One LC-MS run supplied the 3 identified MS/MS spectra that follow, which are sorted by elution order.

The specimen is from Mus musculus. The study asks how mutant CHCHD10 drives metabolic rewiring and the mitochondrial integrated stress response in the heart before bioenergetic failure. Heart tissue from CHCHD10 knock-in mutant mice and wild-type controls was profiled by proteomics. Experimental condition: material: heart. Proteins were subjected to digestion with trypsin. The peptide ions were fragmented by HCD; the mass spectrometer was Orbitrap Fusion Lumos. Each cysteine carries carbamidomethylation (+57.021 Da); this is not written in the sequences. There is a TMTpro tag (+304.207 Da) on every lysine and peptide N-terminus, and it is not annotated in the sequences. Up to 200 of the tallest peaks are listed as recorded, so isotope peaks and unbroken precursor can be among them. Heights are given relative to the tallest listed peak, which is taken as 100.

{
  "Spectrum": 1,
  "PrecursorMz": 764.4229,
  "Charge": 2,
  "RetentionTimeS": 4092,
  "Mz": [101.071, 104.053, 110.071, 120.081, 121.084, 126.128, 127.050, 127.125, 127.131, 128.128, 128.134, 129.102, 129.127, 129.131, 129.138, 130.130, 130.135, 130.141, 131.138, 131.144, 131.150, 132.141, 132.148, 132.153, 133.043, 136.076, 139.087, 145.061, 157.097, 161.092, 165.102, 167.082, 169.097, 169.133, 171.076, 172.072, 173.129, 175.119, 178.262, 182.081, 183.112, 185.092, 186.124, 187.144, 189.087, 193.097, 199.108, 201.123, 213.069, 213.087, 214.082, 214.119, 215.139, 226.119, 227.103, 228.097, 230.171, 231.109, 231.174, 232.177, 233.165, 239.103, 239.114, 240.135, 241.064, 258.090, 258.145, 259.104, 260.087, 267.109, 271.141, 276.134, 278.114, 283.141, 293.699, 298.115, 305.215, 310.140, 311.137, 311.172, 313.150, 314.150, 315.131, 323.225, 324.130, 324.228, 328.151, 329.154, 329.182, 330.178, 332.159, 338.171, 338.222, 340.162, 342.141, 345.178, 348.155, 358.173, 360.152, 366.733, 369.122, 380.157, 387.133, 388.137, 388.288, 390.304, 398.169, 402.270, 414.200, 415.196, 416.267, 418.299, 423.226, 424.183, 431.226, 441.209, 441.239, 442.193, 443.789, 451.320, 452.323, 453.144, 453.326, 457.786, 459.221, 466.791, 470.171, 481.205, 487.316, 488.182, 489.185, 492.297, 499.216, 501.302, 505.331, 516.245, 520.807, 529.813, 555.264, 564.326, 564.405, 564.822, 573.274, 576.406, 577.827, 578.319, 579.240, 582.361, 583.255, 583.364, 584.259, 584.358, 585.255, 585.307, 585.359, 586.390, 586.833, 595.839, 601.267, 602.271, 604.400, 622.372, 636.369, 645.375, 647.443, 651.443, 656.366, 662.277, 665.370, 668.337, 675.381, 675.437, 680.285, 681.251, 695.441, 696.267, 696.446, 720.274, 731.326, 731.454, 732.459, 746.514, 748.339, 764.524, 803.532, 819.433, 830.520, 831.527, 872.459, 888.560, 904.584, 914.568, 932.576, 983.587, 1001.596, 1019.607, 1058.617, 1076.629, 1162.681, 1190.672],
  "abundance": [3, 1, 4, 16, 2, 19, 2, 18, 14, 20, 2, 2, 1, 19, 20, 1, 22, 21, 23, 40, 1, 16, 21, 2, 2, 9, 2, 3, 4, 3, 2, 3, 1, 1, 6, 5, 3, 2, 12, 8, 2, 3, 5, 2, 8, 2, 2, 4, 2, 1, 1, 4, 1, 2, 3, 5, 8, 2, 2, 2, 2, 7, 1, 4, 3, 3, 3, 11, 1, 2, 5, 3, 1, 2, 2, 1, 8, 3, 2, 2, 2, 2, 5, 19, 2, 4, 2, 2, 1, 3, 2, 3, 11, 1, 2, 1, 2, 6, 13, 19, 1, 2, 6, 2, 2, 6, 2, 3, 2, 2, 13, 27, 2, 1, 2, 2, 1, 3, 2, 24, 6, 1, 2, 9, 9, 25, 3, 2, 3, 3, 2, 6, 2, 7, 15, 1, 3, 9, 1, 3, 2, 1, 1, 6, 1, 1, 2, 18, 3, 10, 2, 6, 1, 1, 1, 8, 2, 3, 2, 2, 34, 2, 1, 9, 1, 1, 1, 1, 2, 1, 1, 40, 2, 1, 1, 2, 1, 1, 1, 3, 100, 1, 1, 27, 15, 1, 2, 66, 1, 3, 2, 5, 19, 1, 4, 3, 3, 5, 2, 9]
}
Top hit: ISVAGVTSGNVGY, 99%
Protein's organism: Mus musculus
Order not fixed by the main ion series: none
Labelled peaks: y(1) = 182.08, y(2) = 239.10, y(3) = 338.17, b(1) = 418.30, b(2) = 505.33, b(3) = 604.40, b(4) = 675.44, b(5) = 732.46, b(6) = 831.53, b(7) = 932.58, b(8) = 1019.61, b(9) = 1076.63, b(10) = 1190.67, y(6)-NH3 = 579.24, y(7)-NH3 = 680.29, b(2)-H2O = 487.32, b(3)-H2O = 586.39, b(7)-H2O = 914.57, b(8)-H2O = 1001.60, b(9)-H2O = 1058.62, a(1) = 390.30, a(3) = 576.41, a(4) = 647.44, a(6) = 803.53, a(7) = 904.58, a(10) = 1162.68, internal-SG-H2O = 127.05, internal-GV-CO = 129.10, internal-SG = 145.06, internal-GV = 157.10, internal-TS-CO = 161.09, internal-TS-H2O = 171.08, internal-GN = 172.07, internal-VT-CO = 173.13, internal-VT-H2O = 183.11, internal-NV-CO = 186.12, internal-TS = 189.09, internal-VT = 201.12, internal-NV = 214.12, internal-SVA-H2O = 240.14, internal-SVA = 258.15, internal-SGN = 259.10, internal-GNV = 271.14, internal-AGVT = 329.18, internal-GVTS = 345.18, internal-SGNV = 358.17, internal-TSGN = 360.15, imm. Y = 136.08, intact tag = 305.22, tag reporter = 126.13, tag reporter = 127.13, tag reporter = 127.13, tag reporter = 128.13, tag reporter = 128.13, tag reporter = 129.13, tag reporter = 129.13, tag reporter = 129.14, tag reporter = 130.13, tag reporter = 130.14, tag reporter = 130.14, tag reporter = 131.14, tag reporter = 131.14, tag reporter = 131.15, tag reporter = 132.14, tag reporter = 132.15, tag reporter = 132.15

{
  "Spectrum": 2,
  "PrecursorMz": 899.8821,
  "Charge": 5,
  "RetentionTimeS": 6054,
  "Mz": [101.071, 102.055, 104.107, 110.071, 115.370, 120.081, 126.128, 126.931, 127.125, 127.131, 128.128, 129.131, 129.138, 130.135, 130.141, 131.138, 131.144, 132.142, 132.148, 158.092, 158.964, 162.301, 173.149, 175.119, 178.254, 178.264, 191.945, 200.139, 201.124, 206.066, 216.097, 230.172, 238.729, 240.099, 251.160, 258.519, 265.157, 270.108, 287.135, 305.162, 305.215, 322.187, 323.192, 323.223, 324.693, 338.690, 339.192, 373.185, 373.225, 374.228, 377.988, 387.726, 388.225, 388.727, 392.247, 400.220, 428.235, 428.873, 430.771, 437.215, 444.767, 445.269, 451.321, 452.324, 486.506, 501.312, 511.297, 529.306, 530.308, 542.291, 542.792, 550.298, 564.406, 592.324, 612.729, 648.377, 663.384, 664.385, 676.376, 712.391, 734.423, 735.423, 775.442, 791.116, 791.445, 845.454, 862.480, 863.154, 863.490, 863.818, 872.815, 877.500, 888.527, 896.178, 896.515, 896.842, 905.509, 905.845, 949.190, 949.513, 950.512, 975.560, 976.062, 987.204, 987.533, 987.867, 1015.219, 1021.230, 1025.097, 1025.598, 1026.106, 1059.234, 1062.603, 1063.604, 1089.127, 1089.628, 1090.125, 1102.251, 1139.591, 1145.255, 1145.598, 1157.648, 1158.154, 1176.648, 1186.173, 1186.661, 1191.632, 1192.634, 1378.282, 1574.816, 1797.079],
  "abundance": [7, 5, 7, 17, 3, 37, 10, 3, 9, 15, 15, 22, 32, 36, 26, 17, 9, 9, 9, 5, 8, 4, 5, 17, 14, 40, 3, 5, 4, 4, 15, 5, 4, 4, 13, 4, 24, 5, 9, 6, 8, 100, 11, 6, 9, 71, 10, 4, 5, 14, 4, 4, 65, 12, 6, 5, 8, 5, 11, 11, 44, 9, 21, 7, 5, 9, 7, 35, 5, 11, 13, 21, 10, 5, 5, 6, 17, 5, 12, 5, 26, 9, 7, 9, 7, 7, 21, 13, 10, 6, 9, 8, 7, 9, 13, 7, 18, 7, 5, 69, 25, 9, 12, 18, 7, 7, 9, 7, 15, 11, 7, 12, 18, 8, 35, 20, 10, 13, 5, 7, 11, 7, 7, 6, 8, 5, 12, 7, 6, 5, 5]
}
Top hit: SHFVLIAGEPLREPVVQHGPFVMNTNEEISQAILDFR selected as M+1, 95%
Protein's organism: Mus musculus
Order not fixed by the main ion series: A7-E13, P14-V15, P20-V22, T25-E27
Labelled peaks: y(1) = 175.12, y(2) = 322.19, y(3) = 437.22, y(4) = 550.30, y(5) = 663.38, y(6) = 734.42, y(7) = 862.48, y(8) = 949.51, y(9) = 1062.60, y(10) = 1191.63, b(1) = 392.25, b(2) = 529.31, b(2)²⁺ = 265.16, b(3) = 676.38, b(3)²⁺ = 338.69, b(4) = 775.44, b(4)²⁺ = 388.23, b(5) = 888.53, b(5)²⁺ = 444.77, b(6)²⁺ = 501.31, b(13)²⁺ = 877.50, b(15)²⁺ = 975.56, b(16)²⁺ = 1025.10, b(17)²⁺ = 1089.13, b(18)²⁺ = 1157.65, b(19)²⁺ = 1186.17, b(19)³⁺ = 791.12, b(22)³⁺ = 905.51, b(23)³⁺ = 949.19, b(24)³⁺ = 987.20, y(1)-NH3 = 158.09, y(2)-NH3 = 305.16, y(7)-NH3 = 845.45, b(2)-H2O = 511.30, a(3) = 648.38, internal-IS = 201.12, internal-NT = 216.10, internal-SQA = 287.14, internal-ISQA = 400.22, imm. Q = 101.07, imm. E = 102.06, imm. H = 110.07, imm. F = 120.08, intact tag = 305.22, tag reporter = 126.13, tag reporter = 127.13, tag reporter = 127.13, tag reporter = 128.13, tag reporter = 129.13, tag reporter = 129.14, tag reporter = 130.14, tag reporter = 130.14, tag reporter = 131.14, tag reporter = 131.14, tag reporter = 132.14, tag reporter = 132.15, y(2) 13C = 323.19, b(3)²⁺ 13C = 339.19, b(4)²⁺ 13C = 388.73, b(5)²⁺ 13C = 445.27, b(2) 13C = 530.31, y(5) 13C = 664.39, y(6) 13C = 735.42, b(19)³⁺ 13C = 791.45, y(7) 13C = 863.49, b(22)³⁺ 13C = 905.85, y(8) 13C = 950.51, b(15)²⁺ 13C = 976.06, b(24)³⁺ 13C = 987.53, b(24)³⁺ 13C2 = 987.87, b(16)²⁺ 13C = 1025.60, b(16)²⁺ 13C2 = 1026.11, y(9) 13C = 1063.60, b(17)²⁺ 13C = 1089.63, b(17)²⁺ 13C2 = 1090.13, b(18)²⁺ 13C = 1158.15, y(10) 13C = 1192.63

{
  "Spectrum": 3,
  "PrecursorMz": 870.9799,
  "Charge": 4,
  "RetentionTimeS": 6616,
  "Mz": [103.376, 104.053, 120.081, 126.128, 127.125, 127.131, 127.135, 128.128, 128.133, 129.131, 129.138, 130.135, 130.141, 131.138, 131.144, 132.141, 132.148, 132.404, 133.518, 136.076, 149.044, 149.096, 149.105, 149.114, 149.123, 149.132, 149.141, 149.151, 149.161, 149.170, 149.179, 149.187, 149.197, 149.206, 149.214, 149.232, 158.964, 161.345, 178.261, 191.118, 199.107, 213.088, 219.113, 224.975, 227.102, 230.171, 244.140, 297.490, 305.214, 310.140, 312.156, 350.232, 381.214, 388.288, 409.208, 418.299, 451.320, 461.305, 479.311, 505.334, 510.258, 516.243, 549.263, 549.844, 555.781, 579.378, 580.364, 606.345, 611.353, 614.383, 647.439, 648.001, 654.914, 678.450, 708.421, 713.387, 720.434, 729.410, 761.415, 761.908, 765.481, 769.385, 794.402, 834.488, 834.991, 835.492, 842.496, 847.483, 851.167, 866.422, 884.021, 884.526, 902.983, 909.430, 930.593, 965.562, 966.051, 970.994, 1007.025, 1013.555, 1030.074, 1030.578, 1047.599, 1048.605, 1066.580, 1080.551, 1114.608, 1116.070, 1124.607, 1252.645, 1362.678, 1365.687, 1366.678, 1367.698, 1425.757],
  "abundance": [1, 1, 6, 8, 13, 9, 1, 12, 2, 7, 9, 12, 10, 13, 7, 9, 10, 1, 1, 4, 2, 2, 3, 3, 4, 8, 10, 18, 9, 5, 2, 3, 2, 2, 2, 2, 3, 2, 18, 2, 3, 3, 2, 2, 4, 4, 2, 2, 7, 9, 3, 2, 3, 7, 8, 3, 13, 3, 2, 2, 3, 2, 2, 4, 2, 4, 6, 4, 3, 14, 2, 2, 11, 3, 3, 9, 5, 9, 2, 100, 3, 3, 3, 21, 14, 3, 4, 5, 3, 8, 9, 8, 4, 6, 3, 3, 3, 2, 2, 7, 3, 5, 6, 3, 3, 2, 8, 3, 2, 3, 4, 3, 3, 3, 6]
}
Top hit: DVKFPLMLDVYELCTPELQEK selected as M+1, 99%
Protein's organism: Mus musculus
Order not fixed by the main ion series: D1-F4, P5-L6, L8-D9, L13-T15, P16-L18
Labelled peaks: y(1) = 451.32, y(2) = 580.36, y(3) = 708.42, y(6) = 1047.60, b(4)²⁺ = 549.84, b(6)²⁺ = 654.91, b(7)²⁺ = 720.43, b(9)²⁺ = 834.49, b(10)²⁺ = 884.02, b(11)²⁺ = 965.56, b(12)²⁺ = 1030.07, y(6)-NH3 = 1030.58, imm. M = 104.05, imm. F = 120.08, imm. Y = 136.08, intact tag = 305.21, tag reporter = 126.13, tag reporter = 127.13, tag reporter = 127.13, tag reporter = 127.14, tag reporter = 128.13, tag reporter = 128.13, tag reporter = 129.13, tag reporter = 129.14, tag reporter = 130.14, tag reporter = 130.14, tag reporter = 131.14, tag reporter = 131.14, tag reporter = 132.14, tag reporter = 132.15, b(9)²⁺ 13C = 834.99, b(9)²⁺ 13C2 = 835.49, b(10)²⁺ 13C = 884.53, y(6) 13C = 1048.61